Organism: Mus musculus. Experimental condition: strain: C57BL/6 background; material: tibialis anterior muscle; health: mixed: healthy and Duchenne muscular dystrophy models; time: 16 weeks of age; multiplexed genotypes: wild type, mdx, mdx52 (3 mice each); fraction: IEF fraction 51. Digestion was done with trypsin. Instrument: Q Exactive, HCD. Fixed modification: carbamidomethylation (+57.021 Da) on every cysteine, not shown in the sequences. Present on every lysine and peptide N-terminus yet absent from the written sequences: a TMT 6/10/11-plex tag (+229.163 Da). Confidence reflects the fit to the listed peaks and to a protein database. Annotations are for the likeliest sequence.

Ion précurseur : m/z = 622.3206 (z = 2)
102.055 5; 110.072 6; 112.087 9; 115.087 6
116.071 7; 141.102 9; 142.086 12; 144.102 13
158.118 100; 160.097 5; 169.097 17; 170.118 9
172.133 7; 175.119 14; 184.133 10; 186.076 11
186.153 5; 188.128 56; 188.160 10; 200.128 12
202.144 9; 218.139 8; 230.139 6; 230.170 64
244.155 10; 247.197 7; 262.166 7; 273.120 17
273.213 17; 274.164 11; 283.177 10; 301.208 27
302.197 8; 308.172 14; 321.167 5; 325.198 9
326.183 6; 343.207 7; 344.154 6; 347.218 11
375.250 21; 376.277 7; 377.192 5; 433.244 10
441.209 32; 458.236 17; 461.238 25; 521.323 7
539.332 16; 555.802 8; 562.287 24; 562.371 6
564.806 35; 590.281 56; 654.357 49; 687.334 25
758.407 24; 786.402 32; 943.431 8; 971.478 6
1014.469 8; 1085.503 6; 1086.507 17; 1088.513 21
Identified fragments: {"102.055": "imm(E)", "112.087": "imm(R-NH3)", "230.170": "cleaved tag", "273.120": "y2-NH3", "273.213": "a1", "301.208": "b1", "325.198": "int. PAR", "344.154": "y3-NH3", "433.244": "a2", "441.209": "y4-NH3", "458.236": "y4", "461.238": "b2", "521.323": "int. PVPAR", "555.802": "b8(2+)", "562.287": "a3", "590.281": "b3", "654.357": "y6", "687.334": "b4", "758.407": "a5", "786.402": "b5", "943.431": "y8"}
Putative peptide: ACEPVPARD
Estimated probability: 0.99
Chemical formula: C49[13C]4H87N14[15N]O17S
Calculated monoisotopic mass: 1242.6230 Da
Mass error: +3.0 ppm
Intensity explained: 45%
Bond coverage: 6 of 8
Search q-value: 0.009
Protein: Titin (Ttn, A2ASS6)
Position in protein: 27464-27472
Residues the ladder does not order: P6-R8